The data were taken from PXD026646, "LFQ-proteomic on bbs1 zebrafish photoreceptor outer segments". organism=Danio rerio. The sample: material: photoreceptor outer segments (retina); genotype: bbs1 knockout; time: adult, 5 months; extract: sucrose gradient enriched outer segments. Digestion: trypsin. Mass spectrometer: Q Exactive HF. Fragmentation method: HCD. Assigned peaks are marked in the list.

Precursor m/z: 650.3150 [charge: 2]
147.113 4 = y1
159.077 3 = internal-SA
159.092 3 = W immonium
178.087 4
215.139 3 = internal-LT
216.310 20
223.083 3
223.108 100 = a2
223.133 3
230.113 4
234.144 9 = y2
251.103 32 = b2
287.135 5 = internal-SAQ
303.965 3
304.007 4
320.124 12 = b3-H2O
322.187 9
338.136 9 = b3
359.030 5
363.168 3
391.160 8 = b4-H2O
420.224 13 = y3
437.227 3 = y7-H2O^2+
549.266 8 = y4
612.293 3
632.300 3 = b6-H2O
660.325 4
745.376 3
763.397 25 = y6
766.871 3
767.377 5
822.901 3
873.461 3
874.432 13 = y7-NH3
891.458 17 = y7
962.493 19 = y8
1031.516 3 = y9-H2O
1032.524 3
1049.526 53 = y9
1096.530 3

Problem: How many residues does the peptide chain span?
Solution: The peptide has 11 residues.

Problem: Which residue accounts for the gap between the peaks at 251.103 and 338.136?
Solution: The observed gap, 87.033, agrees with the residue mass of serine (S), 87.032.

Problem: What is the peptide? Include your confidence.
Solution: SYSAQLTEWSK
ID confidence: 0.99

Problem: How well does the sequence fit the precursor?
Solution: The mass error is +0.9 ppm, as the calculated m/z is 650.3144.

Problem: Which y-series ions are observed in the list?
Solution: y1, y2, y3, y4, y6, y7, y8 and y9.

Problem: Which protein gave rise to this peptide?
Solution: Protein kinase C and casein kinase substrate in neurons protein 1a isoform X1 (pacsin1a, A0A8M2B8T7), residues 54 to 64.